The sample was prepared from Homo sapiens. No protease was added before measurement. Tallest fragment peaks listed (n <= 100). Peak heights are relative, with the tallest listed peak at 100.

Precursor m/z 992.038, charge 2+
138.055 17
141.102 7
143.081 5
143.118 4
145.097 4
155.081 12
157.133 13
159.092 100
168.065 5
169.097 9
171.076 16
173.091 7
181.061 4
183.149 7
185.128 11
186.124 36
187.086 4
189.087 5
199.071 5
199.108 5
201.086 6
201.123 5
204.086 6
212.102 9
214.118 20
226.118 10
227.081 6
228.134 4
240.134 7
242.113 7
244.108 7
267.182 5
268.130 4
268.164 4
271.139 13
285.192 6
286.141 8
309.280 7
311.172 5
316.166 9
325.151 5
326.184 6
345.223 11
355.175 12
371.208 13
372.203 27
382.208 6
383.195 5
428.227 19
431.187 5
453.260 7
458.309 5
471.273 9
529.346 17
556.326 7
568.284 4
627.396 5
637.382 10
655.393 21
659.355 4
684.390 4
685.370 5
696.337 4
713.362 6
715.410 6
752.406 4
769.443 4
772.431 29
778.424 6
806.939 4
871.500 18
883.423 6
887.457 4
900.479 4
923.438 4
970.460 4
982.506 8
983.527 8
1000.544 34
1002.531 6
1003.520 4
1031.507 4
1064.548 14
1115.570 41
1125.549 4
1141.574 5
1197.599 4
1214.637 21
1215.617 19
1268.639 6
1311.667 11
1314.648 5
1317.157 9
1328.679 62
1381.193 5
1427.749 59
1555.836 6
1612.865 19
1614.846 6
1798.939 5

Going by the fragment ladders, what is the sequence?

The uncharged mass of the precursor at m/z 992.038 (2+) is 1982.061 Da.

y series, reading in from the C-terminus, initial value water plus a proton (19.018):
y 345.223: +326.205 = an unread stretch
y 458.309: +113.086 = L/I
y 529.346: +71.037 = A
y 715.410: +186.064 = perhaps W, or A + D, or E + G (order unknown)
y 772.431: +57.021 = G
y 871.500: +99.069 = V
y 1000.544: +129.044 = E
y 1115.570: +115.026 = D
y 1214.637: +99.067 = V
y 1328.679: +114.042 = N
y 1427.749: +99.070 = V
y 1555.836: +128.087 = K
y 1612.865: +57.029 = G
y 1798.939: +186.074 = W
From the last y ion to the intact peptide (MH+): 184.13 = perhaps A + L/I (order unknown)

Starting from a proton (1.007), the b series reads from the N-terminus:
b2 185.128: +184.121 = perhaps A + L/I (order unknown)
b3 371.208: +186.080 = W
b4 428.227: +57.019 = G
b5 556.326: +128.099 = K
b6 655.393: +99.067 = V
b7 769.443: +114.050 = N
b9 983.527: +214.084 = perhaps D + V (order unknown)

What the steps support is [gap 184.121]WGKVNVDEVG[gap 186.064]AL[gap 326.205]; they leave the rest open. L stands for leucine or isoleucine, which have the same mass.

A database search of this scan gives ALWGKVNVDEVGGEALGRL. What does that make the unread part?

AL accounts for the 184.121 gap (calc. 184.121).
GE accounts for the 186.064 gap (calc. 186.064).
GRL accounts for the 326.205 gap (calc. 326.207).
The whole peptide comes to 1982.059 Da, against 1982.061 measured.

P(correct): 99%
Identified fragments:
- Imm-W, 159.09
- y13, 1328.68
- y14, 1427.75
- y11, 1115.57
- internal GK, 186.12
- y10, 1000.54
- y8, 772.43
- internal WGK, 372.20
- y12, 1214.64
- b6, 655.39
- internal VN, 214.12
- y16, 1612.87
- b4, 428.23
- y9, 871.50
- y5, 529.35
- a2, 157.13
- b3, 371.21
- b2, 185.13
- y3, 345.22
- b6-H2O, 637.38
- internal WGKV, 471.27
- internal EVG, 286.14
- b9, 983.53
- internal EA-CO, 173.09
- internal WG, 244.11
- b5, 556.33
- y15(2+), 778.42
- y7, 715.41
- y15, 1555.84
- internal GKV, 285.19
- internal EA, 201.09
- y17, 1798.94
- a6, 627.40
- y4, 458.31
- y16(2+), 806.94
- internal EVG-H2O, 268.13
- b7-NH3, 752.41
- b7, 769.44